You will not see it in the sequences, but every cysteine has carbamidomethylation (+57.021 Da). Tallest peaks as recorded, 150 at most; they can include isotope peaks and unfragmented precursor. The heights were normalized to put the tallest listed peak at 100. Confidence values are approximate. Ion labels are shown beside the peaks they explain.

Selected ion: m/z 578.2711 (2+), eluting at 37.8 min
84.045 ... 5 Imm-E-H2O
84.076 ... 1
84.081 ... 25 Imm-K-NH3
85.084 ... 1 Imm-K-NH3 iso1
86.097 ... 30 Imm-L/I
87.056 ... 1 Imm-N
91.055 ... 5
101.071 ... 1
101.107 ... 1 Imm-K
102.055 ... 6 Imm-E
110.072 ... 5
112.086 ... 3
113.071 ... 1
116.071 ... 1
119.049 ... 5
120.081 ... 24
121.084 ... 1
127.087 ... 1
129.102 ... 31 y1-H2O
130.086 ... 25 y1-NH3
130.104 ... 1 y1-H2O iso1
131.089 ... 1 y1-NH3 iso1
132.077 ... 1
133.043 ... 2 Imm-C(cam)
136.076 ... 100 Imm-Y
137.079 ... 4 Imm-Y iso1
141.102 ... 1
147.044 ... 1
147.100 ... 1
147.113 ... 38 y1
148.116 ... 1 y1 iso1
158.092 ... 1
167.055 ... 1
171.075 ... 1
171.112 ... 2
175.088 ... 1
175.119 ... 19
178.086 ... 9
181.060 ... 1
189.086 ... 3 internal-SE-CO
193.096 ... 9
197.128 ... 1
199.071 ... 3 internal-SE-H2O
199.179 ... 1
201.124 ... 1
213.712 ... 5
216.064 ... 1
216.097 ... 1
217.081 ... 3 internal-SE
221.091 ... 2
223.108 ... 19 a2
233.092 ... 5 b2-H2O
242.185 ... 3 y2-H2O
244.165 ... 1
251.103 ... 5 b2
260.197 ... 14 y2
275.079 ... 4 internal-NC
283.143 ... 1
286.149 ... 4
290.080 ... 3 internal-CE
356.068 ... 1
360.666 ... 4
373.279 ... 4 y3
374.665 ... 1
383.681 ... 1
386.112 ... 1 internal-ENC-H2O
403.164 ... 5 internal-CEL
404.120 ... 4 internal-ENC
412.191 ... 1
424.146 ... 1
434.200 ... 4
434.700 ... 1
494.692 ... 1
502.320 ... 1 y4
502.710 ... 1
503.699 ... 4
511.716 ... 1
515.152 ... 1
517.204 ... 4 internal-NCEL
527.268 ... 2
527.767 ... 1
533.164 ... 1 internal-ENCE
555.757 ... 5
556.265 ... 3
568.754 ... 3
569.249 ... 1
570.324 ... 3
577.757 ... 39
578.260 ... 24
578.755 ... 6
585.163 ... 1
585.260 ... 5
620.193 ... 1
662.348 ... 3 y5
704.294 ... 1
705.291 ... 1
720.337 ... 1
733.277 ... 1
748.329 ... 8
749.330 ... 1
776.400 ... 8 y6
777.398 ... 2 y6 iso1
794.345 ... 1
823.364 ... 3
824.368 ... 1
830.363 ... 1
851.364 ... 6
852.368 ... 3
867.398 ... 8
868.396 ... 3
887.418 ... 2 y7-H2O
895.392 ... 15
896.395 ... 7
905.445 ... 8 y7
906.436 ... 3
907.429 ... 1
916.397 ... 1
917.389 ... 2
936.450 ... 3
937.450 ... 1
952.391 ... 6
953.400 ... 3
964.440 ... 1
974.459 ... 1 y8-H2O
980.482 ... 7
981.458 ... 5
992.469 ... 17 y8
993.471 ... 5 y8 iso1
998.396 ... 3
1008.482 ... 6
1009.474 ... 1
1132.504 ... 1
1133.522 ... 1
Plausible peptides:
  YSENCELLK: almost certain
Elemental formula: C49H78N12O18S | Calculated monoisotopic mass: 1154.5278 Da | Error: -0.1 ppm | Intensity explained: 54% | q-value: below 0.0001 | Observed mass: 1154.528 Da | Order not fixed by the main ion series: none

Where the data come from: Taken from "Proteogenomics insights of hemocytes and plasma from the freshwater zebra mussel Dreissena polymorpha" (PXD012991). Species of origin: Dreissena polymorpha. The digesting enzyme was trypsin. Data acquired on Q Exactive.